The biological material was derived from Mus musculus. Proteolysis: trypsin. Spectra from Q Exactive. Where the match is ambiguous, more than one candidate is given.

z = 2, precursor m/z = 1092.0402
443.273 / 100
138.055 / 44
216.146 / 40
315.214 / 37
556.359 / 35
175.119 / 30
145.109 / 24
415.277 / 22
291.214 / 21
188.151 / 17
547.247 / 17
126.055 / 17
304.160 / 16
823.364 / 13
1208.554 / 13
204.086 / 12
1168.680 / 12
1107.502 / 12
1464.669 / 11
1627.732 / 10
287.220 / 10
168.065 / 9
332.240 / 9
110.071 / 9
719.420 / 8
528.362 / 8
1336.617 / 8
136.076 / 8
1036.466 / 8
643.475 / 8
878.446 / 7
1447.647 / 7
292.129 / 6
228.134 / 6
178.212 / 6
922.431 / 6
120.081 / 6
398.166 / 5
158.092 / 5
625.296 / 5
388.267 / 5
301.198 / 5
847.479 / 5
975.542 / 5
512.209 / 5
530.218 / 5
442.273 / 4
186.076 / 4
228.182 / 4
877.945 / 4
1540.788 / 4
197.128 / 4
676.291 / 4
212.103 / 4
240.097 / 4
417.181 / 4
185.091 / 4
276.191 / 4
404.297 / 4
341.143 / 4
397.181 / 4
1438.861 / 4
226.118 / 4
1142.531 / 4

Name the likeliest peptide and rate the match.
(+144.10)-AVQLYQQTANVFENEER, probability 0.99

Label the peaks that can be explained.
m/z 120.081: imm. F
m/z 136.076: imm. Y
m/z 145.109: intact tag
m/z 158.092: y_1-NH3
m/z 175.119: y_1
m/z 188.151: a_1
m/z 216.146: b_1
m/z 228.134: int VQ
m/z 287.220: a_2
m/z 292.129: int YQ
m/z 304.160: y_2
m/z 315.214: b_2
m/z 415.277: a_3
m/z 443.273: b_3
m/z 528.362: a_4
m/z 530.218: y_4-NH3
m/z 547.247: y_4
m/z 556.359: b_4
m/z 676.291: y_5
m/z 719.420: b_5
m/z 823.364: y_6
m/z 847.479: b_6
m/z 922.431: y_7
m/z 975.542: b_7
m/z 1036.466: y_8
m/z 1107.502: y_9
m/z 1208.554: y_10
m/z 1336.617: y_11
m/z 1447.647: y_12-NH3
m/z 1464.669: y_12
m/z 1627.732: y_13